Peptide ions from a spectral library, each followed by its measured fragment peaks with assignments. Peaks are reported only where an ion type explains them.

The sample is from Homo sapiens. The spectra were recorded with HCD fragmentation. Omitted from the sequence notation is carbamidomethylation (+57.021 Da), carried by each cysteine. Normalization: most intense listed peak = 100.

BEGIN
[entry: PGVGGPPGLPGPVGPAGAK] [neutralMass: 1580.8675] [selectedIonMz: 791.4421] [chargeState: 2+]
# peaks
129.103 = 3 [y1-H2O], 130.087 = 4 [y1-NH3],
147.113 = 4 [y1], 155.082 = 18 [b2],
169.097 = 2 [internal-PA], 212.104 = 4 [internal-GGP],
218.150 = 3 [y2], 275.172 = 5 [y3],
311.169 = 5 [b4], 340.197 = 23 [a5],
368.193 = 24 [b5], 443.262 = 7 [y5],
465.246 = 6 [b6], 479.263 = 7 [internal-PVGPAG],
500.282 = 21 [y6], 607.846 = 11 [y14^2],
619.320 = 4 [b8], 696.403 = 6 [y8],
732.401 = 61 [b9], 753.419 = 4 [y9],
850.478 = 100 [y10], 1082.600 = 15 [b13],
1117.648 = 11 [y13], 1214.679 = 22 [y14],
1328.726 = 6 [y16]
END
Match probability: 0.99